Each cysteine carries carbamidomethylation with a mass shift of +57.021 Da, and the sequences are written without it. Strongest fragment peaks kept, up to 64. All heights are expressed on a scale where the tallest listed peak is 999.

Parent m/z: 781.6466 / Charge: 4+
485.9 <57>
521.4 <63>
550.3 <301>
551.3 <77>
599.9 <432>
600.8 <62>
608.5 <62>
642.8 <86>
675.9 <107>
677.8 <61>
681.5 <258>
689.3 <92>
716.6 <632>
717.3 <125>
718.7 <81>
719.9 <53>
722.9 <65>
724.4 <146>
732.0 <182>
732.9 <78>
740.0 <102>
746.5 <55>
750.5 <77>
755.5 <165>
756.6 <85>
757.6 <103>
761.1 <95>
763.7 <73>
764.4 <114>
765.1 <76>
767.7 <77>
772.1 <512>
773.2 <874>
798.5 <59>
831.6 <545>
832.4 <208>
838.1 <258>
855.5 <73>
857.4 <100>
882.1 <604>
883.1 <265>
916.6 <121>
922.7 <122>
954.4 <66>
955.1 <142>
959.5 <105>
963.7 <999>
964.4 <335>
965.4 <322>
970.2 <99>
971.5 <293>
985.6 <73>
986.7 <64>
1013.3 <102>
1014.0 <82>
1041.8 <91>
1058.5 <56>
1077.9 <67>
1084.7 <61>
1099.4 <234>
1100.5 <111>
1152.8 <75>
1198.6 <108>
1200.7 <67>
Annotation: y12 2+ (716.6), y14 2+ (831.6), y15 2+ (882.1), y16 2+ (963.7), y17 2+ (1013.3), y17 3+ (675.9), y25 3+ (971.5), b6 (689.3), b8 (857.4), b10 (1099.4), b10 2+ (550.3), b11 (1198.6), b11 2+ (599.9), b13 2+ (732.0), b13-H2O 2+ (722.9), b15-H2O 2+ (838.1), b10 M+1 (1100.5)
Top candidate: VIM[+15.9949]VDDPALEVYTTEPYVHAFTEIINK
Match confidence: strong, 90%
Not ruled out: -
Molecular formula: C143H219N31O45S
Error: +1.6 ppm
Backbone bonds with an ion: 8 of 26
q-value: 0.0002
Protein's organism: Eubacterium limosum
Measured neutral mass: 3122.557 Da
Residues the ladder does not order: V1-I2, M3-D6, P7-A8, L9-E10, T14-E15, P16-K27

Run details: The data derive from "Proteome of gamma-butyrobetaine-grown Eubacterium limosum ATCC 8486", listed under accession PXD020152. Source species: Eubacterium limosum. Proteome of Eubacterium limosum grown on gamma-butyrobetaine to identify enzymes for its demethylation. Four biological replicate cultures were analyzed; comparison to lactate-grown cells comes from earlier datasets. Conditions of this sample: strain: ATCC 8486; genome: CP019962.1; material: cells; treatment: gamma-butyrobetaine as growth substrate; dose: 50 mM; medium: defined anaerobic low salt medium. Proteolytic enzyme: trypsin. The spectra were recorded on Orbitrap Fusion. Fragment masses are of low resolution, good to about 0.5 m/z.